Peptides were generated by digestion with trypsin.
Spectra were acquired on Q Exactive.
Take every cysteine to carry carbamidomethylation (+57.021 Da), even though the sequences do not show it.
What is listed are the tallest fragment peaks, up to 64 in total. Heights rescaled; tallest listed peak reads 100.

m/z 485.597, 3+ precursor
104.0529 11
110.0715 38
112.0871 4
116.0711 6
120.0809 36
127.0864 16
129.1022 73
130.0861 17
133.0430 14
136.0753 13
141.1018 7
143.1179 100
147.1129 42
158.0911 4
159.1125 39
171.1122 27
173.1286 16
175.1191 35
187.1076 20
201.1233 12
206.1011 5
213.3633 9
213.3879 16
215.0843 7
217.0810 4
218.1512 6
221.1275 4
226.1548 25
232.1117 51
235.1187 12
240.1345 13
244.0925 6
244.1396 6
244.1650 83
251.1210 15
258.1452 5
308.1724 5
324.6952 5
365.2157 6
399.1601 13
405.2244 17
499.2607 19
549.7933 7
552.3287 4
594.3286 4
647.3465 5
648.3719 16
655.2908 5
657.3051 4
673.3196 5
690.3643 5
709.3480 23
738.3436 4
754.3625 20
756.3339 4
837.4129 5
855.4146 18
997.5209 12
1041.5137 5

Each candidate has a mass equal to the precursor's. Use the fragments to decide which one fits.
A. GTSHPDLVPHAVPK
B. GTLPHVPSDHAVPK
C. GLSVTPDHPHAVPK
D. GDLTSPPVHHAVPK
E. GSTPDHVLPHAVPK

C: GLSVTPDHPHAVPK.

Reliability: 99%
What each peak is:
m/z 147.1129: y1
m/z 244.1650: y2
m/z 324.6952: y6(2+)
m/z 997.5209: y9
m/z 499.2607: y9(2+)
m/z 549.7933: y10(2+)
m/z 171.1122: b2
m/z 258.1452: b3
m/z 1041.5137: b10
m/z 129.1022: y1-H2O
m/z 130.0861: y1-NH3
m/z 226.1548: y2-H2O
m/z 690.3643: y13-H2O(2+)
m/z 240.1345: b3-H2O
m/z 143.1179: a2
m/z 308.1724: int(HAV)
m/z 405.2244: int(PHAV)
m/z 655.2908: int(PDHPHA)
m/z 110.0715: Imm-H